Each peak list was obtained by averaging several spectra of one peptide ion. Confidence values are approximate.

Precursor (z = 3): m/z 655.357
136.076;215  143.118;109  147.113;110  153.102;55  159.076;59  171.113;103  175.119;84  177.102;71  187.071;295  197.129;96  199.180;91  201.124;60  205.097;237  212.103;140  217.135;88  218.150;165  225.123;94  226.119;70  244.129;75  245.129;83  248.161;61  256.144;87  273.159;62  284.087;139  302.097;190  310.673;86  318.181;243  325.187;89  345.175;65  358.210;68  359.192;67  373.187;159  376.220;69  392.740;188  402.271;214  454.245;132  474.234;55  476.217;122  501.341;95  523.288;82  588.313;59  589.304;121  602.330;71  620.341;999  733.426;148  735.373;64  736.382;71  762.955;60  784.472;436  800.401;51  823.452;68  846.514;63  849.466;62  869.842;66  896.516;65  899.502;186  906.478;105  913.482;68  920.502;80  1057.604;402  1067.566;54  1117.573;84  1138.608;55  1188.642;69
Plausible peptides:
1. FGLLTDKMPN[Deamidated]LLPFQTK (prob. 99%)
Calculated mass: 1963.0489 Da | Explained intensity: 36% | Protein match: NAD-dependent malic enzyme (maeA, P26616) | Location: 338-354 | Organism: Escherichia coli | Residues whose order the peaks leave open: F1-G2, L4-M8, P9-N10
Fragment matches: 147.11 is y1, 248.16 is y2, 376.22 is y3, 523.29 is y4, 620.34 is y5, 310.67 is y5++, 733.43 is y6, 846.51 is y7, 205.10 is b2, 318.18 is b3, 906.48 is b8, 358.21 is y3-H2O, 359.19 is y3-NH3, 602.33 is y5-H2O, 177.10 is a2, 345.18 is internal-TDK, 373.19 is internal-PFQ, 474.23 is internal-PFQT, 476.22 is internal-TDKM

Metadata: Taxonomy: Escherichia coli. The technique used to fragment the peptides was HCD.